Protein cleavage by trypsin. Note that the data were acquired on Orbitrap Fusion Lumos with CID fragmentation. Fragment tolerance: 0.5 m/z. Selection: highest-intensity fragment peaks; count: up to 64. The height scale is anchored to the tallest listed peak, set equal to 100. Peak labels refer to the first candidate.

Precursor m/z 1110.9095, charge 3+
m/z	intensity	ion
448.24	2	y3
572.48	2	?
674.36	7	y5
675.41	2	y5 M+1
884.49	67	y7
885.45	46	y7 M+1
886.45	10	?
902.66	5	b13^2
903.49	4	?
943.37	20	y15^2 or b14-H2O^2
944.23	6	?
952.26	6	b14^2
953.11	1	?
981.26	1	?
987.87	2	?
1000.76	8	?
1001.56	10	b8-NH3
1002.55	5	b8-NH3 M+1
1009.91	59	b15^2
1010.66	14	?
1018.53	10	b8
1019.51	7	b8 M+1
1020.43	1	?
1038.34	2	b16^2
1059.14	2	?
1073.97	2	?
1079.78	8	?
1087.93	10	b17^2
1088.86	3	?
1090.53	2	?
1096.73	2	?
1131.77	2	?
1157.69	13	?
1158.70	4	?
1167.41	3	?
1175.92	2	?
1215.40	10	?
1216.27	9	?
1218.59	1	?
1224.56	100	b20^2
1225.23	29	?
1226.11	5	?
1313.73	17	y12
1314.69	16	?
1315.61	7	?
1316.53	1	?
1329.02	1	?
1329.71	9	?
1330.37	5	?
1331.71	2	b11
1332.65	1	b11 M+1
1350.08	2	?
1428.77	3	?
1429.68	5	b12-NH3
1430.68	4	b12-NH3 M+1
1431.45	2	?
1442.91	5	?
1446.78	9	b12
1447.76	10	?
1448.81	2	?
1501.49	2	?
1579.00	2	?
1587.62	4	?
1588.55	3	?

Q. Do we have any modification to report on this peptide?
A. Yes, this peptide has a TMT 6/10/11-plex tag on the N-terminus and a TMT 6/10/11-plex tag on K13.

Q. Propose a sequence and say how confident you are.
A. [TMT6plex]-TSNTNGVDTVLDK[TMT6plex]VDGVSADPIPESWR (99%)